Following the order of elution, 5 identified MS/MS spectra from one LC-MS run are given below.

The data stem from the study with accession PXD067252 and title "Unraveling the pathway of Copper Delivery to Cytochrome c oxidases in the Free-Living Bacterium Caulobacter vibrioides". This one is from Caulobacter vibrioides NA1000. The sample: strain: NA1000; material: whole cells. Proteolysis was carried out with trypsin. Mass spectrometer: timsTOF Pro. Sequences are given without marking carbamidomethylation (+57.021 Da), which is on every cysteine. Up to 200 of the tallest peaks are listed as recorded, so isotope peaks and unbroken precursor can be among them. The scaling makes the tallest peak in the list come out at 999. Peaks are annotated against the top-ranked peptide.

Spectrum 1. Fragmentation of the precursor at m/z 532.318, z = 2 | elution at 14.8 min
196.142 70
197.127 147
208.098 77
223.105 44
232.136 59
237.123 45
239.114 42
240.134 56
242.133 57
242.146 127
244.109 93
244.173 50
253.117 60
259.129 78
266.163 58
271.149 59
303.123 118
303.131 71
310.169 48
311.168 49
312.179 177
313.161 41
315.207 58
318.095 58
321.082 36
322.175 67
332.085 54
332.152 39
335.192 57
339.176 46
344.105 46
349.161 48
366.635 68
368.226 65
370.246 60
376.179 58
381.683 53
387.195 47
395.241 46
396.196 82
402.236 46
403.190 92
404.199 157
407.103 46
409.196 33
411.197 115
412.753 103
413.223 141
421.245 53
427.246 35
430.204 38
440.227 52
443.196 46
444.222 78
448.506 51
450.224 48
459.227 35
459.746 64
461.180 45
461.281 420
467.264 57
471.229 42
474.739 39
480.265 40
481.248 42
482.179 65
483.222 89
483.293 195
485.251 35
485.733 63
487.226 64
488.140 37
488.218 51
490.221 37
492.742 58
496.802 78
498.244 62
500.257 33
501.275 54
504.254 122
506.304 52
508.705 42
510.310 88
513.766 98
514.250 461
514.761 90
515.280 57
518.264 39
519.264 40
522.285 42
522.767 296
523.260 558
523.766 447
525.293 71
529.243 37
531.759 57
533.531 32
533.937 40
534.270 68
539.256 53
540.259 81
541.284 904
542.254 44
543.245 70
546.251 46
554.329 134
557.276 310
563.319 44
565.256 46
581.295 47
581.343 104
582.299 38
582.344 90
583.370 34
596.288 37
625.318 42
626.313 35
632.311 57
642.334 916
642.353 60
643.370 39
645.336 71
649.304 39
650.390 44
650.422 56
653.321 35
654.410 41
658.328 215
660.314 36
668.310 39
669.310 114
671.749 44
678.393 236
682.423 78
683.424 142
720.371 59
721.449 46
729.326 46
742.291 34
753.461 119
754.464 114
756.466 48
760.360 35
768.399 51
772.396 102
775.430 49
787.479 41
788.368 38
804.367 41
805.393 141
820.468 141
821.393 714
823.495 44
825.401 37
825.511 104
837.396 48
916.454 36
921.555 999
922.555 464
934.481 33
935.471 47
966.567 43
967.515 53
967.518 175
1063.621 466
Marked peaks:
y3 +APK 315.207
y5 +PA 483.293
y6 +A 554.329
y7 +K 682.423
y8 +A 753.461
y9(2+) +A 412.753
y10 +P 921.555
y10(2+) 461.281
y11(2+) +A 496.802
b3 +AAP 240.134
b4 +A 311.168
b6 +AK 510.310
b7 +A 581.343
b8 +P 678.393
b10 +AA 820.468
y4-H2O 368.226
precursor 1063.621
y8 isotope 754.464
y10 isotope 922.555
First choice: AAPAAKAPAAPK
Probability correct: 99%
Could also be: none close
PTMs: none | Theoretical neutral mass: 1062.6186 Da | Backbone bonds with an ion: 10 of 11

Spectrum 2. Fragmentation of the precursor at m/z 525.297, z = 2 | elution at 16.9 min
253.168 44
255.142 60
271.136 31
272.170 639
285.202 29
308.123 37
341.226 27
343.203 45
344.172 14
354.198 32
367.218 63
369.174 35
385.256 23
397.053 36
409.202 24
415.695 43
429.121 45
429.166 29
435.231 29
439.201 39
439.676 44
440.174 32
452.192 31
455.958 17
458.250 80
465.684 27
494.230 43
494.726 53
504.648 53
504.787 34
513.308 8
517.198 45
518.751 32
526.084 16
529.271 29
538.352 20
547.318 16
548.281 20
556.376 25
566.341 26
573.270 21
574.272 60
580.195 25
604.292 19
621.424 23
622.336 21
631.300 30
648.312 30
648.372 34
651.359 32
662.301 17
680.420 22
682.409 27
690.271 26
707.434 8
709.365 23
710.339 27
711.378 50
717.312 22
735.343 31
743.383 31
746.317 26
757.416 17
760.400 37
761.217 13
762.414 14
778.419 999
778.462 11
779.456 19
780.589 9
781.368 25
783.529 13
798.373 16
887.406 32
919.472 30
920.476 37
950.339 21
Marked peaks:
y2 +PR 272.170
y6 709.365
b3 +IRA 341.226
b5 +PQ 566.341
b7 +PD 778.419
y2-NH3 255.142
y8-NH3 919.472
b2-NH3 253.168
b7-H2O 760.400
First choice: IRAPQPDPR
Probability correct: 90%
Could also be: none close
PTMs: none | Theoretical neutral mass: 1048.5778 Da | Backbone bonds with an ion: 3 of 8

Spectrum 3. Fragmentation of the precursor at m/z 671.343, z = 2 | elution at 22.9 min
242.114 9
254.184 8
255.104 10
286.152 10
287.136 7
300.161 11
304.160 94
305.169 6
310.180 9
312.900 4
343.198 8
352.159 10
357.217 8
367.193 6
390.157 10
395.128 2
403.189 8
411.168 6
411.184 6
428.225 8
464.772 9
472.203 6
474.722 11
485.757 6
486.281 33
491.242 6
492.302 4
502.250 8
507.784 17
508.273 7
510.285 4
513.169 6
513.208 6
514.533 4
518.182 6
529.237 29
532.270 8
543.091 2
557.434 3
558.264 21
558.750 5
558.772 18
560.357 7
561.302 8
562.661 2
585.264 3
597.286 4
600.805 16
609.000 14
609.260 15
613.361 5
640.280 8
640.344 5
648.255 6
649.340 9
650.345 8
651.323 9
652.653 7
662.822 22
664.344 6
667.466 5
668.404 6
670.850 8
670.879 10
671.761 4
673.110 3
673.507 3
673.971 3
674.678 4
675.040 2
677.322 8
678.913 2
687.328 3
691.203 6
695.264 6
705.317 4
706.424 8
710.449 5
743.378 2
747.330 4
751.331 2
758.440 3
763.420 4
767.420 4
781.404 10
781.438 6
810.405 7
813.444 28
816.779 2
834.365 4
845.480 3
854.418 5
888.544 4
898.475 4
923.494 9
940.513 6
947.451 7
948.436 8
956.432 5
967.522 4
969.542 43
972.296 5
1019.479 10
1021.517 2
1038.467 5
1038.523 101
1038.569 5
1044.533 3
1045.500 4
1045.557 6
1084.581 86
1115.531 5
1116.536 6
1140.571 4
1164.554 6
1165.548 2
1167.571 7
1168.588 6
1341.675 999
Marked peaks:
y2 +ER 304.160
y4 +LD 532.270
y7 +PIA 813.444
y8 +R 969.542
y9 +D 1084.581
b5 529.237
b8 +PIA 810.405
b9 +L 923.494
b10 +D 1038.523
b11 +E 1167.571
y2-H2O 286.152
y2-NH3 287.136
b6-NH3 609.260
precursor-NH3(2+) 662.822
precursor 1341.675
First choice: AADDRPIALDER
Probability correct: 90%
Could also be: none close
PTMs: none | Theoretical neutral mass: 1340.6684 Da | Backbone bonds with an ion: 7 of 11

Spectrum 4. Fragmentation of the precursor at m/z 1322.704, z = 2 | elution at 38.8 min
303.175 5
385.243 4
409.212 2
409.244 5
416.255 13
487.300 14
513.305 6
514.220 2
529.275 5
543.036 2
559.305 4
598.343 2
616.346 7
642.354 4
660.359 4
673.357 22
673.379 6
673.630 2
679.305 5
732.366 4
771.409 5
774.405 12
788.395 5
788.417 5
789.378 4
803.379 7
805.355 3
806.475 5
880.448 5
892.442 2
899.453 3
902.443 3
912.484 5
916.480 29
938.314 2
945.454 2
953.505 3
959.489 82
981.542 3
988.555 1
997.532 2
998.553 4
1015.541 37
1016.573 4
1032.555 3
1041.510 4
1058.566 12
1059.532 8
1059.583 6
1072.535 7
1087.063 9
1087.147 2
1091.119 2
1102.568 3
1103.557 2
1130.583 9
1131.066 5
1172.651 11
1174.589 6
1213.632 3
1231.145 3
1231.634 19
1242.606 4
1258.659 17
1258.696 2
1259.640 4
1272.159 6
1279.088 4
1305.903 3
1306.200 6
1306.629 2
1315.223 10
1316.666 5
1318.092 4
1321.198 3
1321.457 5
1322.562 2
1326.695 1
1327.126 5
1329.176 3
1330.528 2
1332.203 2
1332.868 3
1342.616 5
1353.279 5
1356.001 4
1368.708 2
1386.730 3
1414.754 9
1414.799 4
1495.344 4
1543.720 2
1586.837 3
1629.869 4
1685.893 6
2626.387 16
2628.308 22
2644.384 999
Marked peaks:
y2 +QR 303.175
y3 +L 416.255
y4 +A 487.300
y5 +E 616.346
y6 +G 673.357
y7 +T 774.405
y9 +GQ 959.489
y10 +V 1058.566
y12 +SL 1258.659
y14 +GV 1414.754
y16 +SQ 1629.869
y21(2+) 1087.063
y22(2+) +S 1130.583
b4 385.243
b6 +SS 559.305
b7 +T 660.359
b8 +Q 788.417
b9 +Q 916.480
b10 +V 1015.541
b11 +S 1102.568
b14 +QGV 1386.730
b16 +SL 1586.837
b17 +V 1685.893
y10-NH3 1041.510
b7-H2O 642.354
b9-NH3 899.453
b10-H2O 997.532
b14-H2O 1368.708
precursor 2644.384
First choice: ALISSSTQQVSQGVSLVGQTGEALQR
Probability correct: 90%
Could also be: none close
PTMs: none | Theoretical neutral mass: 2643.3828 Da | Backbone bonds with an ion: 18 of 25

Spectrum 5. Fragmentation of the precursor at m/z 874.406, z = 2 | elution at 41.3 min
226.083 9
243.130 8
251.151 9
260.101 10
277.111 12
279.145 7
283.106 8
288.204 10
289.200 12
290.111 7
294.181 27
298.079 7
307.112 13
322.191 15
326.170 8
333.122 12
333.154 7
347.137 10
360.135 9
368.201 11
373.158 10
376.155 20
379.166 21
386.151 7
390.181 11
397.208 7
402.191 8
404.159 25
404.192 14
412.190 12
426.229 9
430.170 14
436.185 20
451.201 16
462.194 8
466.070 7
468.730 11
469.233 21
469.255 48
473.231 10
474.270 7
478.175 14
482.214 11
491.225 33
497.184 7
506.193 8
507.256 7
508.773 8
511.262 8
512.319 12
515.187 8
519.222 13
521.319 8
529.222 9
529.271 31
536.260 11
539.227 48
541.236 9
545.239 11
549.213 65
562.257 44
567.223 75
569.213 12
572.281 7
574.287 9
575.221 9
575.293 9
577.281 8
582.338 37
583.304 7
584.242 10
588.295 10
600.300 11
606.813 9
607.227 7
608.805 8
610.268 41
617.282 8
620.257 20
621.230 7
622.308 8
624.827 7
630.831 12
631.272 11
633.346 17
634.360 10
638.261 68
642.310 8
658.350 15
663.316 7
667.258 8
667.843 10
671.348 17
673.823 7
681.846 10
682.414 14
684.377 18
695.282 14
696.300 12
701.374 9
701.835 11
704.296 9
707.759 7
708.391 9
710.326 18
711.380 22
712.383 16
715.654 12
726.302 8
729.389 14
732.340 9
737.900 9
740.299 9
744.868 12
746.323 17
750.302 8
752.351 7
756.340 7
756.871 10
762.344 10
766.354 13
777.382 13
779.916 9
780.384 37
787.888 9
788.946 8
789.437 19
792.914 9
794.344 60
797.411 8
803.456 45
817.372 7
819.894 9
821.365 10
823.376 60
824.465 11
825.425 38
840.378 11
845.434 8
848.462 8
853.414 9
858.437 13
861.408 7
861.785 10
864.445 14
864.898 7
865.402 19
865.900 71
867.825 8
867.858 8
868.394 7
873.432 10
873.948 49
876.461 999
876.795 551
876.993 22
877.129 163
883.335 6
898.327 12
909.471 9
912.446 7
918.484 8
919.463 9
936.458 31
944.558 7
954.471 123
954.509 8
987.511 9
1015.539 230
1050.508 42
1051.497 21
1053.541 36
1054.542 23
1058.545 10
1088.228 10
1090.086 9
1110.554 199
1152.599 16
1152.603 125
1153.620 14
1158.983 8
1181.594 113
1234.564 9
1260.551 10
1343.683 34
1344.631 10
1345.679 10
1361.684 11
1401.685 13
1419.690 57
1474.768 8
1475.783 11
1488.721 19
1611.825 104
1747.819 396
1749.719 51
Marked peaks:
y2 +FR 322.191
y3 +F 469.255
y4 +L 582.338
y5 +E 711.380
y6 +N 825.425
y7 +E 954.471
y8 +V 1053.541
y9 +G 1110.554
y10 +A 1181.594
y12 +GY 1401.685
y13 +S 1488.721
y13(2+) 744.868
y14(2+) +A 780.384
b4 347.137
b5 +G 404.159
b6 +Y 567.223
b7 +A 638.261
b8 +G 695.282
b9 +V 794.344
y7-H2O 936.458
b5-H2O 386.151
b6-H2O 549.213
b7-H2O 620.257
a6 539.227
a7 610.268
a9 766.354
precursor-H2O(2+) 865.402
precursor-NH3(2+) 865.900
precursor 1747.819
y5 isotope 712.383
y8 isotope 1054.542
First choice: GMASGYAGVENELFFR
Probability correct: 99%
Could also be: none close
PTMs: none | Theoretical neutral mass: 1746.8036 Da | Backbone bonds with an ion: 13 of 15